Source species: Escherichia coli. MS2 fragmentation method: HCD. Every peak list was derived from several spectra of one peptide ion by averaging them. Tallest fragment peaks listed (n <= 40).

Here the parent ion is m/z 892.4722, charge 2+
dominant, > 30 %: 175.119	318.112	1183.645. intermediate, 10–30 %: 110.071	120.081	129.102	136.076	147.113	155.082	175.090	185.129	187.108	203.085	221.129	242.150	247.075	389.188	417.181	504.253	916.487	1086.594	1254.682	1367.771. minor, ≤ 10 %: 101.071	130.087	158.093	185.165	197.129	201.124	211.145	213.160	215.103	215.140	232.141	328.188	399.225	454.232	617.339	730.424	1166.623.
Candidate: AMDVLAPGIGEIIGGSQR [confident, 99%]
Mods: none
Chemical formula: C76H130N22O25S
Calculated monoisotopic mass: 1782.9298 Da
Matched intensity: 71%
Source protein: Asparagine--tRNA ligase (asnS, P0A8M0)
Assigned peaks: imm Q 101.07; internal PG 155.08; y_1-NH3 158.09; a_2 175.09; y_1 175.12; internal LA 185.13; internal VL-CO 185.17; internal DV-CO 187.11; b_2 203.09; internal VL 213.16; internal DV 215.10; internal MD 247.08; b_3 318.11; internal DVL 328.19; a_4 389.19; internal DVLA 399.23; b_4 417.18; internal PGIGE 454.23; y_5 504.25; y_6 617.34; y_7 730.42; y_9 916.49; y_11 1086.59; y_12-NH3 1166.62; y_12 1183.65; y_13 1254.68; y_14 1367.77